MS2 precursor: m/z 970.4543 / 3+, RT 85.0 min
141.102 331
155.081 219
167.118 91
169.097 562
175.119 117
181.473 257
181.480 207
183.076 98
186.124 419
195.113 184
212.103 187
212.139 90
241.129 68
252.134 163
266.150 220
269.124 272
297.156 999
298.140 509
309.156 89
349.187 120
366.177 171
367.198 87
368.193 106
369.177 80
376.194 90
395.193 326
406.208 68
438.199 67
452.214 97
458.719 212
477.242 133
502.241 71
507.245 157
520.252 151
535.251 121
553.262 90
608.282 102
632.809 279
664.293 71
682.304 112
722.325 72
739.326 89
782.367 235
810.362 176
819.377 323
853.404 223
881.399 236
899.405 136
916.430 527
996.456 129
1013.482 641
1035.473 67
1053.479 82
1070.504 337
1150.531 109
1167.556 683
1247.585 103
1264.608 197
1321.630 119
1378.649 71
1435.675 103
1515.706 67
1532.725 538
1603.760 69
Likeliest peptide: [+42.0106]-SAPAQPPAEGTEGAAPGGGPPGPPPNMTSNR
Est. probability: 99%
Mods: acetylation on the N-terminus | Chemical formula: C122H189N37O44S | Intensity explained: 79% | Protein match: Vesicle-associated membrane protein 1 (Vamp1, Q62442) | Organism: Mus musculus
Annotated peaks:
  175.12 y1 +R
  376.19 y3 +SN
  477.24 y4 +T
  608.28 y5 +M
  722.33 y6 +N
  819.38 y7 +P
  916.43 y8 +P
  458.72 y8++
  1013.48 y9 +P
  507.25 y9++
  1070.50 y10 +G
  1167.56 y11 +P
  1264.61 y12 +P
  632.81 y12++
  1321.63 y13 +G
  1378.65 y14 +G
  1435.68 y15 +G
  1532.73 y16 +P
  1603.76 y17 +A
  298.14 b3 +[+42.0106]-SAP
  369.18 b4 +A
  899.41 y8-NH3
  996.46 y9-NH3
  1053.48 y10-NH3
  1150.53 y11-NH3
  1247.59 y12-NH3
  1515.71 y16-NH3
  183.08 b2-H2O
  141.10 internal AP-CO
  155.08 internal PG
  167.12 internal PP-CO
  169.10 internal AP
  195.11 internal PP
  212.10 internal PN
  252.13 internal GPP
  266.15 internal PPA
  269.12 internal PGGG
  297.16 internal PAQ
  309.16 internal PPN
  349.19 internal PPGP
  366.18 internal PGGGP
  368.19 internal APAQ
  395.19 internal PPAE
  406.21 internal PPPN
  452.21 internal PPAEG
  553.26 internal PPAEGT

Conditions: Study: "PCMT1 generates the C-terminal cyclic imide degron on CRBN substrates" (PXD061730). Species listed for the study: Homo sapiens and Mus musculus. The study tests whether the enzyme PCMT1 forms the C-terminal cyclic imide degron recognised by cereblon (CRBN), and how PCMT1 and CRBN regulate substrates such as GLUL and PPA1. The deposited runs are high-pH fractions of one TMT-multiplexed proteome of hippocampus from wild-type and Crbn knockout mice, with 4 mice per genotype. Recorded for this sample: run type: fraction series; material: hippocampus; tmt channels: wild type and Crbn knockout mice (4 each); fraction: 4. Cleaved with trypsin. MS/MS on Orbitrap Eclipse, fragmentation by HCD.